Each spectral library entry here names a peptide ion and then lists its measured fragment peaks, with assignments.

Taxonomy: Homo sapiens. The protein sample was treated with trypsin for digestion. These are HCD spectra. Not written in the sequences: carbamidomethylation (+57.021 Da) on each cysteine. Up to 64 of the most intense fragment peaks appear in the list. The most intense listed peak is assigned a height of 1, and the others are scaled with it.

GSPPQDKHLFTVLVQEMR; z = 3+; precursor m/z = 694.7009
1372.743 0.109 (y11)
1235.691 0.180 (y10)
1138.598 0.081
1122.606 0.678 (y9)
975.534 0.708 (y8)
969.525 0.320 (y16^2)
920.995 0.693 (y15^2)
874.486 0.434 (y7)
866.454 0.081
829.395 0.134 (b8-H2O)
817.445 0.091
775.417 1.000 (y6)
751.424 0.112 (b14-H2O^2)
719.389 0.097 (internal-PQDKHL)
688.702 0.095 (precursor-H2O^3)
688.394 0.087
685.349 0.165
662.332 0.870 (y5)
646.683 0.667 (y16^3)
645.340 0.111 (b12-H2O^2)
641.015 0.246
640.685 0.110
638.860 0.233
629.853 0.163
624.862 0.079
604.811 0.104 (b11^2)
595.803 0.158 (b11-H2O^2)
588.291 0.125
582.318 0.364
573.314 0.241
568.321 0.170
566.298 0.109 (internal-PPQDK)
563.264 0.491 (y4)
559.317 0.083
554.287 0.098 (b10^2)
532.784 0.279
523.779 0.199
518.786 0.089
482.260 0.395
480.750 0.164 (b9^2)
471.746 0.090 (b9-H2O^2)
469.247 0.087 (internal-PQDK)
468.260 0.312
466.754 0.114
438.201 0.204 (internal-PPQD)
435.206 0.102 (y3)
425.716 0.083
410.212 0.095
408.723 0.257
394.725 0.182
352.183 0.104
343.176 0.145
306.162 0.344 (y2)
251.151 0.249 (internal-HL)
231.125 0.099
226.121 0.087 (internal-PQ)
224.104 0.149 (b3-H2O)
223.157 0.101 (internal-HL-CO)
196.109 0.140
175.120 0.152 (y1)
173.130 0.086
145.062 0.092 (b2)
120.082 0.114 (immonium F)
110.073 0.116 (immonium H)
ID confidence: secure, 99%

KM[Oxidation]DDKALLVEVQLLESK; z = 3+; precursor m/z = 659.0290
1157.676 0.181 (y10)
1044.592 0.545 (y9)
945.525 0.751 (y8)
931.493 0.148 (b8)
867.498 0.140 (b8-CH4SO)
818.406 0.268 (b7)
816.483 0.588 (y7)
754.412 0.242 (b7-CH4SO)
717.413 0.377 (y6)
705.320 0.201 (b6)
700.388 0.307 (y6-NH3)
699.407 0.164 (y6-H2O)
687.315 0.139 (b6-H2O)
671.348 0.148
662.325 0.416
641.328 0.125 (b6-CH4SO)
634.325 0.220
623.319 0.119
589.355 0.488 (y5)
583.344 0.185
570.291 0.127 (b5-CH4SO)
506.190 0.233 (b4)
501.787 0.250
493.271 0.187
484.279 0.131 (internal-QLLE)
476.271 0.458 (y4)
470.259 0.251 (internal-EVQL)
466.246 0.219 (b8^2)
456.247 0.128 (internal-VEVQ)
452.251 1.000
445.243 0.269
443.740 0.133
420.251 0.185
409.706 0.331 (b7^2)
400.199 0.164
395.710 0.426
387.196 0.270
363.187 0.341 (y3)
357.177 0.339 (internal-EVQ)
356.219 0.136 (internal-LLE)
353.165 0.161 (b6^2)
345.177 0.409 (y3-H2O)
344.159 0.189 (b6-H2O^2)
341.219 0.225 (internal-VQL)
339.165 0.268 (internal-EVQ-H2O)
312.157 0.141
288.134 0.152
260.197 0.289
234.145 0.550 (y2)
229.118 0.337 (internal-VE)
228.134 0.176 (internal-VQ)
227.176 0.164 (internal-LL)
215.139 0.145
201.123 0.265 (internal-VE-CO)
199.180 0.226 (internal-LL-CO)
185.165 0.231
183.149 0.158
175.119 0.216
159.092 0.240
147.113 0.310 (y1)
136.076 0.121
130.086 0.188 (y1-NH3)
129.102 0.777 (y1-H2O)
120.081 0.536
ID confidence: secure, 99%

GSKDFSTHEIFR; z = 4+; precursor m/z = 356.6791
889.452 0.131 (y7)
802.422 0.110 (y6)
701.372 0.373 (y5)
576.277 0.261 (y9^2)
567.269 0.078 (y9-H2O^2)
564.313 1.000 (y4)
546.304 0.095 (y4-H2O)
535.253 0.041 (b5)
518.763 0.138 (y8^2)
456.233 0.091 (y11^3)
455.188 0.059 (internal-STHE)
450.229 0.095
445.229 0.364 (y7^2)
436.223 0.088 (y7-H2O^2)
435.271 0.436 (y3)
427.220 0.148 (y10^3)
421.878 0.065
421.544 0.062
401.714 0.352 (y6^2)
396.693 0.042
392.708 0.072 (y6-H2O^2)
388.183 0.216 (b4)
371.185 0.051
370.172 0.108 (b4-H2O)
368.156 0.041 (internal-THE)
364.203 0.043
363.204 0.077
351.189 0.849 (y5^2)
333.179 0.089
332.124 0.042
331.161 0.096 (internal-SKD)
326.146 0.051 (internal-STH)
322.187 0.340 (y2)
313.150 0.056 (internal-SKD-H2O)
305.160 0.121 (y2-NH3)
290.124 0.055
286.010 0.041
275.137 0.052
267.109 0.090 (internal-HE)
264.109 0.045
263.102 0.077 (internal-DF)
254.132 0.439
245.617 0.078
245.126 0.129
239.113 0.207 (internal-TH)
235.107 0.271 (internal-FS)
226.119 0.064
225.621 0.105
216.134 0.103 (internal-SK)
199.108 0.064
198.123 0.044 (internal-SK-H2O)
195.088 0.067
190.098 0.043
175.119 0.294 (y1)
167.093 0.042
161.092 0.053
158.092 0.066 (y1-NH3)
145.061 0.054 (b2)
143.081 0.044
129.102 0.805
120.081 0.753 (immonium F)
117.066 0.082 (a2)
116.071 0.071
110.072 0.470 (immonium H)
ID confidence: secure, 99%

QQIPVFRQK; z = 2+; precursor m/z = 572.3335
1124.457 0.039
887.537 0.202 (y7)
805.441 0.072
774.458 1.000 (y6)
759.444 0.055
757.435 0.133 (y6-NH3)
756.348 0.050
692.362 0.075
677.407 0.052 (y5)
646.362 0.197
593.292 0.152
578.335 0.048 (y4)
529.295 0.137
522.259 0.045
500.301 0.041
458.261 0.066
441.924 0.037
405.180 0.036
370.208 0.050 (b3)
352.196 0.183 (b3-H2O)
341.181 0.137
340.148 0.063
325.185 0.046
324.153 0.044
304.173 0.032 (internal-FR)
294.146 0.158
275.085 0.057
269.061 0.027
257.123 0.238 (b2)
257.077 0.041
249.159 0.076
240.096 0.336 (b2-NH3)
239.112 0.633 (b2-H2O)
239.064 0.036
230.149 0.063
229.080 0.028
227.066 0.047
212.139 0.023
212.102 0.044
211.117 0.125
210.055 0.028
209.054 0.493
199.434 0.024
199.071 0.053
197.127 0.033 (internal-PV)
171.148 0.031
171.112 0.032
169.133 0.160 (internal-PV-CO)
163.817 0.025
163.049 0.035
147.112 0.057 (y1)
146.091 0.073
143.385 0.019
141.524 0.020
136.075 0.262
132.064 0.024
130.086 0.026 (y1-NH3)
129.102 0.151 (y1-H2O)
129.065 0.073
128.081 0.144
122.164 0.020
120.081 0.026 (immonium F)
111.055 0.182
110.458 0.022
ID confidence: secure, 99%

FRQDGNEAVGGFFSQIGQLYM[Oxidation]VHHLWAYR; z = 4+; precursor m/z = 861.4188
1689.829 0.143 (y13)
1625.836 0.215 (y13-CH4SO)
1504.755 0.075 (y11)
1441.758 0.141 (y11-CH4SO 13C)
1440.754 0.128 (y11-CH4SO)
1397.658 0.081
1391.668 0.149 (y10)
1327.670 0.309 (y10-CH4SO)
1278.588 0.353 (b12)
1250.591 0.251 (a12)
1228.605 0.102 (y9)
1213.599 0.088 (y20^2)
1182.100 0.110
1164.607 0.286 (y9-CH4SO)
1131.519 0.635 (b11)
1103.523 0.124 (a11)
1083.043 0.087 (y17^2)
1081.570 0.246 (y8)
1074.494 0.218 (b10)
1051.545 0.097
1017.476 0.457 (b9)
1009.507 0.194 (y16^2)
989.481 0.302 (a9)
982.503 0.551 (y7)
977.507 0.154 (y16-CH4SO^2)
957.481 0.076 (y15-NH3^2)
925.982 0.088
918.407 1.000 (b8)
901.961 0.218 (y14^2)
890.412 0.208 (a8)
869.962 0.226 (y14-CH4SO^2)
847.370 0.740 (b7)
845.921 0.528
845.439 0.525 (y6)
819.375 0.159 (a7)
813.421 0.448
752.881 0.117 (y11^2)
721.382 0.074
718.327 0.291 (b6)
708.383 0.352 (y5)
696.337 0.146 (y10^2)
664.339 0.099 (y10-CH4SO^2)
595.298 0.360 (y4)
547.262 0.198 (b4)
459.707 0.160 (b8^2)
424.189 0.432 (b7^2)
415.674 0.077 (b7-NH3^2)
410.188 0.076
409.220 0.219 (y3)
381.193 0.085
363.167 0.095 (internal-FSQ)
345.156 0.099 (internal-FSQ-H2O)
338.182 0.127 (y2)
299.171 0.288 (internal-QIG)
267.149 0.100
262.119 0.191 (internal-GGF)
235.108 0.099 (internal-FS)
216.098 0.297 (internal-SQ)
214.155 0.087
214.119 0.078 (internal-VGG)
197.129 0.077
186.087 0.219 (internal-GQ)
175.119 0.213 (y1)
136.076 0.080 (immonium Y)
ID confidence: secure, 99%